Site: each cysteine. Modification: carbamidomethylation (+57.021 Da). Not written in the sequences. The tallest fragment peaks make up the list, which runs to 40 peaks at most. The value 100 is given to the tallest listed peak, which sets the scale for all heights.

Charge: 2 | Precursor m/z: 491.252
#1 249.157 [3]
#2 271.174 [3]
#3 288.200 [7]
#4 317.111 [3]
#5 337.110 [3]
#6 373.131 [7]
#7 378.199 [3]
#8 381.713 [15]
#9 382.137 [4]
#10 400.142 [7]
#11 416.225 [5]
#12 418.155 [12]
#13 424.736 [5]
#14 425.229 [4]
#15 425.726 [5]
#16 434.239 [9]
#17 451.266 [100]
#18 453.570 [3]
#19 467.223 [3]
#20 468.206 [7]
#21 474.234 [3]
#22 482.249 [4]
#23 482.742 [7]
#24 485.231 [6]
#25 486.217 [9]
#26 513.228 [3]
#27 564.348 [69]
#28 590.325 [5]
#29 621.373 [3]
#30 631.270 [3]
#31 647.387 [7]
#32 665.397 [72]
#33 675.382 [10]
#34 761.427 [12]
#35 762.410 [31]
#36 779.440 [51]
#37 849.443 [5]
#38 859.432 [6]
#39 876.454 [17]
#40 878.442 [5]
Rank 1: DSNTIYLR 0.99
Calculated monoisotopic mass: 980.4927 Da | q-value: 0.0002 | Species: Mycobacterium phage | Measured neutral mass: 980.489 Da
Interpreted peaks:
mz,ion
271.17,y_2-NH3+
288.20,y_2+
317.11,b_3+
378.20,internal TIY
381.71,y_6-NH3++
400.14,b_4-H2O+
418.16,b_4+
424.74,y_7-H2O++
425.23,y_7-NH3++
434.24,y_3-NH3+
451.27,y_3+
482.25,parent-H2O++
482.74,parent-NH3++
513.23,b_5-H2O+
564.35,y_4+
647.39,y_5-H2O+
665.40,y_5+
761.43,y_6-H2O+
762.41,y_6-NH3+
779.44,y_6+
849.44,y_7-NH3+

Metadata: Taxonomy: Mycobacterium phage Bxb1. Sample details: material: purified phage particles; extract: SDS lysate, S-trap tryptic digest. Proteolysis: trypsin. The peptides were measured on timsTOF Pro 2.